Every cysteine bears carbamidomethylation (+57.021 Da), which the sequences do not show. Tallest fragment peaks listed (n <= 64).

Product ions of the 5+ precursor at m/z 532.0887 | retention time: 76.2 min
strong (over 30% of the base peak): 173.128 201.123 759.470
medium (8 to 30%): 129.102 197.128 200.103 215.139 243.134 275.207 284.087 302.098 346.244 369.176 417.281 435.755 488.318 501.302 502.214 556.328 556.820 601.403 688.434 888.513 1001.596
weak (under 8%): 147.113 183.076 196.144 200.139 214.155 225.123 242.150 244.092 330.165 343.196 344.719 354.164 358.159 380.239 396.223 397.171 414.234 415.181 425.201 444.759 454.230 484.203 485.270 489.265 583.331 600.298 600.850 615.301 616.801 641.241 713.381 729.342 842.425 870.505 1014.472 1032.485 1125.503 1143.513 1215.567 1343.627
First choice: SLEGDLEDLKDQIAQLEASLAAAKK (99%)
Modifications: none
Chemical formula: C114H194N30O42
Theoretical neutral mass: 2655.3967 Da
Explained intensity: 84%
Taxon: Homo sapiens
Neutral mass: 2655.407 Da
Order not shown by the fragments: S1-L2, G4-D5, E7-D11, A14-Q15
Peaks accounted for: 129.102 [y_1-H2O], 147.113 [y_1], 173.128 [a_2], 200.103 [AQ internal], 200.139 [AK internal], 201.123 [b_2], 214.155 [QI-CO internal], 215.139 [LE-CO internal], 225.123 [LE-H2O internal], 242.150 [QI internal], 243.134 [LE internal], 244.092 [DQ internal], 275.207 [y_2], 284.087 [EGD-H2O internal], 302.098 [EGD internal], 330.165 [b_3], 343.196 [ASLA internal], 344.719 [y_7 2+], 346.244 [y_3], 358.159 [DLE internal], 369.176 [b_4-H2O], 380.239 [y_8 2+], 415.181 [LEGD internal], 417.281 [y_4], 435.755 [y_9-H2O 2+], 444.759 [y_9 2+], 484.203 [b_5-H2O], 485.270 [LKDQ internal], 488.318 [y_5], 501.302 [y_10 2+], 502.214 [b_5], 556.328 [y_11-H2O 2+], 556.820 [y_11-NH3 2+], 600.850 [y_12 2+], 601.403 [y_6], 615.301 [b_6], 688.434 [y_7], 759.470 [y_8], 870.505 [y_9-H2O], 888.513 [y_9], 1001.596 [y_10], 1215.567 [b_11], 1343.627 [b_12]

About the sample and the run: Species sampled: Homo sapiens. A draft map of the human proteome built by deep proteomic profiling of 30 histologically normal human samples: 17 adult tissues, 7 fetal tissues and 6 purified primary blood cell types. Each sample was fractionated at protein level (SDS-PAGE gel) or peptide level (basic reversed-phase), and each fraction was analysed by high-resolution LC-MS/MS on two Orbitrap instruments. Sample details: clinical group: histologically normal; time: fetal; material: testis; extract: basic reversed-phase peptide fractionation; method: basic reversed-phase fractionation, LTQ Orbitrap Elite; fraction: 26. Peptides were generated by digestion with trypsin. The peptide ions were fragmented by HCD.